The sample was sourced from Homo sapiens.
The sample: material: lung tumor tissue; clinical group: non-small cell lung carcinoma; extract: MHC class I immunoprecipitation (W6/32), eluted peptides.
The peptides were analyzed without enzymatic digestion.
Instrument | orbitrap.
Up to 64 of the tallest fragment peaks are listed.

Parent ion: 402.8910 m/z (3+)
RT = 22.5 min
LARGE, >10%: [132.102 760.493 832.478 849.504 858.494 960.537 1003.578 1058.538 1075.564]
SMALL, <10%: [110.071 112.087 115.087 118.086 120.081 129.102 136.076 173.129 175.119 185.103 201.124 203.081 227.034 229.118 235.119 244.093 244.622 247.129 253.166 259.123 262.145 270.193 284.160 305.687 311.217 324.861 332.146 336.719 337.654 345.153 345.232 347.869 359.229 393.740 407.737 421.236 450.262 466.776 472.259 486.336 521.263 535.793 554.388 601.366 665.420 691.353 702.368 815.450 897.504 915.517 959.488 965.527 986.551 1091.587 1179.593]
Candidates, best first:
#1 IRKRYDQDL [99%]
PTMs: none
Monoisotopic mass: 1205.6517 Da
Bonds covered: 6 of 8
Organism: Homo sapiens
Neutral mass: 1205.651 Da
Residues the ladder does not order: I1-R2, K3-R4
Ions assigned:
b6: 832.478
b8: 1075.564
b8-NH3: 1058.538
b7: 960.537
y1: 132.102
b6-NH3: 815.450
immonium Y: 136.076
b7-NH3++: 472.259
b2-NH3: 253.166
b4: 554.388
b6-H2O++: 407.737
y2: 247.129
immonium R-NH3: 112.087
b5++: 359.229
y2-H2O: 229.118
int(DQ): 244.093
b2: 270.193